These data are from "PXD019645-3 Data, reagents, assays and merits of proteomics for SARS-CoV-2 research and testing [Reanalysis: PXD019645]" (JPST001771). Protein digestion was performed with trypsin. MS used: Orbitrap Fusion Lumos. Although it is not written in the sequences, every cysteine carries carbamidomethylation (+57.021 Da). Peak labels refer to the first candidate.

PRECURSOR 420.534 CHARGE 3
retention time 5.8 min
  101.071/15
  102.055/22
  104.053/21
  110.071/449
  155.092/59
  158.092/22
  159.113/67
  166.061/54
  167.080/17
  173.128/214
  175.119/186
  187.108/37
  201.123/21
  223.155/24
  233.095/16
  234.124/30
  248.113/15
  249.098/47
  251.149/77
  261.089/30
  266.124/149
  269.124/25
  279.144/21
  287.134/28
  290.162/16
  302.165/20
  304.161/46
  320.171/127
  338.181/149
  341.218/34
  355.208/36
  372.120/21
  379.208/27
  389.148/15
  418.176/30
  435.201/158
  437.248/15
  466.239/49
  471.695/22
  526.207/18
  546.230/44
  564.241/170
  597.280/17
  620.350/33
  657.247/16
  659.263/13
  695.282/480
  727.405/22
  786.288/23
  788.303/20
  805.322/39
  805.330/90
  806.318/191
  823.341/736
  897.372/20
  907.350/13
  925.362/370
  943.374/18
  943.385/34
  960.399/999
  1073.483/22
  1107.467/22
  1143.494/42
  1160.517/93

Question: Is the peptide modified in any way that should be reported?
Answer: No, none to report.

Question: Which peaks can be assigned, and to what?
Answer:
- 175.119: y1 +R
- 304.161: y2 +E
- 435.201: y3 +M
- 564.241: y4 +E
- 695.282: y5 +M
- 823.341: y6 +Q
- 960.399: y7 +H
- 1073.483: y8 +I
- 1160.517: y9 +S
- 187.108: b2 +VS
- 437.248: b4 +IH
- 158.092: y1-17
- 287.134: y2-17
- 418.176: y3-17
- 546.230: y4-18
- 805.330: y6-18
- 806.318: y6-17
- 943.374: y7-17
- 471.695: y7-18^2
- 1143.494: y9-17
- 159.113: a2
- 173.128: internal SI-28
- 201.123: internal SI
- 223.155: internal IH-28
- 233.095: internal ME-28
- 251.149: internal IH
- 261.089: internal ME
- 266.124: internal HQ
- 320.171: internal SIH-18
- 338.181: internal SIH
- 379.208: internal IHQ
- 389.148: internal QME
- 466.239: internal SIHQ
- 526.207: internal HQME
- 101.071: imm. Q
- 102.055: imm. E
- 104.053: imm. M
- 110.071: imm. H

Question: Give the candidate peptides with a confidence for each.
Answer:
#1 VSIHQMEMER: 99%

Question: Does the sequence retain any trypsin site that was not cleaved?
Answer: No, none.

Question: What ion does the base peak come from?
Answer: That's y7 at m/z 960.399, in other words the last 7 residues (HQMEMER), charge 1+.

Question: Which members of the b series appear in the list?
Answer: b2 and b4.

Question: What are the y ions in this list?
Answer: y1, y2, y3, y4, y5, y6, y7, y8 and y9.